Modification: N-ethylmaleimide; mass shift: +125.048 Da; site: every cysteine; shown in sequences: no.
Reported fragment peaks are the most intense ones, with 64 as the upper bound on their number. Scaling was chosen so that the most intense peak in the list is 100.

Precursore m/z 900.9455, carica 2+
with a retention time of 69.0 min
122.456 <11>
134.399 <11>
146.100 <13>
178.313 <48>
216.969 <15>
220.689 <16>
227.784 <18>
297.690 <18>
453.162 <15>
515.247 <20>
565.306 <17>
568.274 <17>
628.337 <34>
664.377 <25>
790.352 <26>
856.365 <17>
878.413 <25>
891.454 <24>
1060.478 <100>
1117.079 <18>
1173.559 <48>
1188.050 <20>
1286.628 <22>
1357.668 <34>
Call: NDTLALIGYGSQGHGQGL, 90%
Precursor error: -2.1 ppm
Matched intensity: 45%
Bond coverage: 5 of 17
Precursor neutral mass: 1799.876 Da
Labelled peaks:
b5+	515.247
y6+	568.274
b6+	628.337
y11+	1060.478
y12+	1173.559
y13+	1286.628
y14+	1357.668

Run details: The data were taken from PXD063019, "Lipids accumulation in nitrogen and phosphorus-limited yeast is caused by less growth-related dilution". Species listed for the study: Yarrowia lipolytica and Rhodotorula toruloides. Experimental condition: strain: IFO0880; material: cells; method: label-free data-dependent acquisition, Orbitrap Fusion Lumos. The protease used was trypsin. The peptide ions were fragmented by HCD.